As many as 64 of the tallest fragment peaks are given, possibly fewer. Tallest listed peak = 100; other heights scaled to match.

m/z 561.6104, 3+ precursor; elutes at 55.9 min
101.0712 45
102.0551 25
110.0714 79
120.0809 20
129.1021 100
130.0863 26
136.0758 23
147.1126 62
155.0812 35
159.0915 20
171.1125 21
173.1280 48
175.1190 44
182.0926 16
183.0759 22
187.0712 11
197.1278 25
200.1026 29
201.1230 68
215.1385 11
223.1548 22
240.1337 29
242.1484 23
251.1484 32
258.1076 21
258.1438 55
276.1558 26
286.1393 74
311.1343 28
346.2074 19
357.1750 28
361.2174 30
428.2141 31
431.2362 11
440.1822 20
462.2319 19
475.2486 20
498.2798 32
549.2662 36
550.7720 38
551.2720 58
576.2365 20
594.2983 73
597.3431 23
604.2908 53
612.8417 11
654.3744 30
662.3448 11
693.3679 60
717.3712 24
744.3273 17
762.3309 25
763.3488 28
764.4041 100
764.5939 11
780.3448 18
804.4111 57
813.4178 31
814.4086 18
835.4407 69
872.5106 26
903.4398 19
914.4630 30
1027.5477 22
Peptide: EPHTESVVSIEEAQK (high)
Modified residues: none; Precursor mass error: -3.9 ppm; Cleavages seen: 7 of 14; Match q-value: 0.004; Source protein: Probable ATP-dependent RNA helicase DDX10 (Ddx10, Q80Y44); Position in protein: 601-615; Precursor neutral mass: 1681.809 Da; Order taken from the database: E1-V7, A13-Q14
Ion assignments:
| m/z | ion |
|---|---|
| 147.1126 | y1 |
| 346.2074 | y3 |
| 475.2486 | y4 |
| 604.2908 | y5 |
| 717.3712 | y6 |
| 804.4111 | y7 |
| 780.3448 | b7 |
| 129.1021 | y1-H2O |
| 130.0863 | y1-NH3 |
| 258.1438 | y2-NH3 |
| 576.2365 | b5-H2O |
| 762.3309 | b7-H2O |
| 102.0551 | a1 |
| 101.0712 | imm(Q) |
| 110.0714 | imm(H) |
Apparently also in the isolation window: KELSPVLTSEVHSVR/3 at m/z 560.98, with y1 175.1190, y3 361.2174, y4 498.2798, y5 597.3431, b6 654.3744, y7 813.4178, y8 914.4630, y9 1027.5477

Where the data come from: Derived from Mus musculus. The sample: strain: E14 embryonic stem cells; material: nuclear extract; genotype: endogenous N-terminal FLAG-HA-tagged Kat6b; treatment: FLAG affinity purification, bait KAT6B; extract: anti-FLAG pull-down eluate, in-gel trypsin digest. The protease used was trypsin. Acquisition: HCD on Orbitrap Fusion Lumos.